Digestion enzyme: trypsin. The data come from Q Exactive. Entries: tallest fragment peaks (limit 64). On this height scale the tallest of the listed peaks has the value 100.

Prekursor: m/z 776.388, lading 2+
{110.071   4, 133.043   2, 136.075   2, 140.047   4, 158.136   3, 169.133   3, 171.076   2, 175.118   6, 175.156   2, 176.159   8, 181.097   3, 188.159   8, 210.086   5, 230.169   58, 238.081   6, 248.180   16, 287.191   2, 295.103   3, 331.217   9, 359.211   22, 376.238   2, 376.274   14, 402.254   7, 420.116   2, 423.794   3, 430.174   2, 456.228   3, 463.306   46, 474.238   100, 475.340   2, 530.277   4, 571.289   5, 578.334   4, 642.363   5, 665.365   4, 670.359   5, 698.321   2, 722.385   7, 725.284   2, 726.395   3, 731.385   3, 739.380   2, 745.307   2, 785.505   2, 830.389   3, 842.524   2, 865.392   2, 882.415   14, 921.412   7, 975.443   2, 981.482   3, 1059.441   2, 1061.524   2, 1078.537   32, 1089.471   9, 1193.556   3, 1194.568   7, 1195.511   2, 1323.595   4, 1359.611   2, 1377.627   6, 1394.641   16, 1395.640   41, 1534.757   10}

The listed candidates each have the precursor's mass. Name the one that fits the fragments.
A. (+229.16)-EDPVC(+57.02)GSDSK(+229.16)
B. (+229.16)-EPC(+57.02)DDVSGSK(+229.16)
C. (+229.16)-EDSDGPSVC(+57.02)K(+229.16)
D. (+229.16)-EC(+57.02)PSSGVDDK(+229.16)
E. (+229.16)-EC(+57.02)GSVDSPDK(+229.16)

Selected: A, (+229.16)-EDPVC(+57.02)GSDSK(+229.16).

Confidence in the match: 0.99
Peak labels:
b2 474.238
whole tag 230.169
y2 463.306
y8 1078.537
b1 359.211
y1 376.274
y6 882.415
b8 1089.471
a1 331.217
y5 722.385
b4 670.359
a4 642.363
b3 571.289
y4 665.365
y3 578.334
b5 830.389
y9 1193.556
y7 981.482
b2-H2O 456.228
Imm-C(cam) 133.043
int C(+57.02)GSD 420.116
y6-NH3 865.392